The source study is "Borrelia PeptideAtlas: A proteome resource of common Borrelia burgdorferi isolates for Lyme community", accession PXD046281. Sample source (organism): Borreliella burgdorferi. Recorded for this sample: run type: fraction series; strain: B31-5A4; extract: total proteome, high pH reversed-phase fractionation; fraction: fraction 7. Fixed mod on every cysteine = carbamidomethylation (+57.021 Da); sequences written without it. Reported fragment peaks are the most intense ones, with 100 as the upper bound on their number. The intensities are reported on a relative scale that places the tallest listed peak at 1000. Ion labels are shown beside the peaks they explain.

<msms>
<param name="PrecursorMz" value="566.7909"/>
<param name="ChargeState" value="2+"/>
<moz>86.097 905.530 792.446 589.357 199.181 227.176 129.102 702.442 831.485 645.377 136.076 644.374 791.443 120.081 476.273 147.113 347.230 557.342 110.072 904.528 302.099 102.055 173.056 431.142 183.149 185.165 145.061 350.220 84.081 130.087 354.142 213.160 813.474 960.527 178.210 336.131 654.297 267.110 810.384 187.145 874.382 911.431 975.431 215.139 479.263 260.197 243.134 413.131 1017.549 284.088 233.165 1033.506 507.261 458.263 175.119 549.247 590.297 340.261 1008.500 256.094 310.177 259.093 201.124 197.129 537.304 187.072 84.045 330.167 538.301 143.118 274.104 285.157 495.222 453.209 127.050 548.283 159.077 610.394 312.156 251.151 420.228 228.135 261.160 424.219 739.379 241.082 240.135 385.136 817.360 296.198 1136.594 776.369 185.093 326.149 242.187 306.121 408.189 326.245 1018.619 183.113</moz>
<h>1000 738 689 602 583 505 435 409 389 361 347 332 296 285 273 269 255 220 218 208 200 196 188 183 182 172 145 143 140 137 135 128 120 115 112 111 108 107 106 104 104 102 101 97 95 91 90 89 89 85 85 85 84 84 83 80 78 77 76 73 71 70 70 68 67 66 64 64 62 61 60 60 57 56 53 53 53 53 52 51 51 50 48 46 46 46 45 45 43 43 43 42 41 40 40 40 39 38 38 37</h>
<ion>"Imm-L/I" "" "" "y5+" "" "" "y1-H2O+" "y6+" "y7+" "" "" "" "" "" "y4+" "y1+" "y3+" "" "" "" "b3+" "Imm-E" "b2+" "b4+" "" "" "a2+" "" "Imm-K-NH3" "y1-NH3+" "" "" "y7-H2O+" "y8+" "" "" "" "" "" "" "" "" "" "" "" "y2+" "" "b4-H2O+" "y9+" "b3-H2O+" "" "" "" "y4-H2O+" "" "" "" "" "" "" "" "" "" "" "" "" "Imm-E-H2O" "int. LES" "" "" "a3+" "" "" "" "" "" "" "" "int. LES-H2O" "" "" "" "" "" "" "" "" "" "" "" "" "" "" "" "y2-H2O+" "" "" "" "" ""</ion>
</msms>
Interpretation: N[Deamidated]GEEILESLK
Confidence in the match: 99%
Other candidates: none in contention
Mods: deamidation on N1; Calculated monoisotopic mass: 1131.5659 Da; Measured neutral mass: 1131.567 Da; Stretches of unproven order: none